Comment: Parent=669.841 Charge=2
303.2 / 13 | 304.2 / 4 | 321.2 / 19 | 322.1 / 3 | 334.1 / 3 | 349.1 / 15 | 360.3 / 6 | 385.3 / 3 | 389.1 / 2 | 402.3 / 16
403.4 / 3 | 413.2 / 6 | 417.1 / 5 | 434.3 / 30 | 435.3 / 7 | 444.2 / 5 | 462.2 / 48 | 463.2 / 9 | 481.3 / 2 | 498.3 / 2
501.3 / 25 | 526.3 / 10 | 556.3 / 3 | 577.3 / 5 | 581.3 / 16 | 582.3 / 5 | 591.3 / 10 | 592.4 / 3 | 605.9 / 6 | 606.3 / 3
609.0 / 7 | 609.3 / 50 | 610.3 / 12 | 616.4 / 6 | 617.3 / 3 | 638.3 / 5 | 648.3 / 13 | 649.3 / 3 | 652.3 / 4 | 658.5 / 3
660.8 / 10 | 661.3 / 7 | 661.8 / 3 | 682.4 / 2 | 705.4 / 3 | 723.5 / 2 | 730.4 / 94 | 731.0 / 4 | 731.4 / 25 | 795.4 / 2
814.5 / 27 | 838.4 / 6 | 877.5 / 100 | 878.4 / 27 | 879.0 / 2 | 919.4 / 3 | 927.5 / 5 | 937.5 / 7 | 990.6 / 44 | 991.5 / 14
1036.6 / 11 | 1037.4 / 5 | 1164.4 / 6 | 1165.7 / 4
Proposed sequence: GAGYLFGGDVVQR
ID confidence: 99%
Runners-up: none found
Monoisotopic mass: 1337.6728 Da
Explained intensity: 77%
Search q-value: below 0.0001
Source protein: Serine/threonine-protein phosphatase (AB1Y20_017213, A0AB34IBV5)
Precursor neutral mass: 1337.667 Da
Order taken from the database: G1-A2, G3-Y4, Q12-R13
Peak annotations: y2 = 303.2 | a4 = 321.2 | b4 = 349.1 | y3-NH3 = 385.3 | y3 = 402.3 | y3 isotope = 403.4 | a5 = 434.3 | b5-H2O = 444.2 | b5 = 462.2 | b5 isotope = 463.2 | y4 = 501.3 | b6-H2O = 591.3 | b6-H2O isotope = 592.4 | y11 2+ = 605.9 | b6 = 609.3 | b6 isotope = 610.3 | y5 = 616.4 | y5 isotope = 617.3 | b7-H2O = 648.3 | b7-H2O isotope = 649.3 | prec-H2O 2+ = 660.8 | b8-H2O = 705.4 | b8 = 723.5 | y7 = 730.4 | b9 = 838.4 | y8 = 877.5 | y8 isotope = 878.4 | b10-H2O = 919.4 | b10 = 937.5 | y9 = 990.6 | y9 isotope = 991.5 | b11 = 1036.6 | b11 isotope = 1037.4

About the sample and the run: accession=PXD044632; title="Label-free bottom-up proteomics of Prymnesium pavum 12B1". The sample is from Prymnesium parvum. Sample details: strain: 12B1; material: lyophilized cell pellet; extract: tryptic peptides (urea/SDS lysate). Protease for the digest: trypsin. The instrument in this experiment was Orbitrap Fusion; ions were fragmented by CID. The fragment scans are low resolution (about ±0.5 m/z).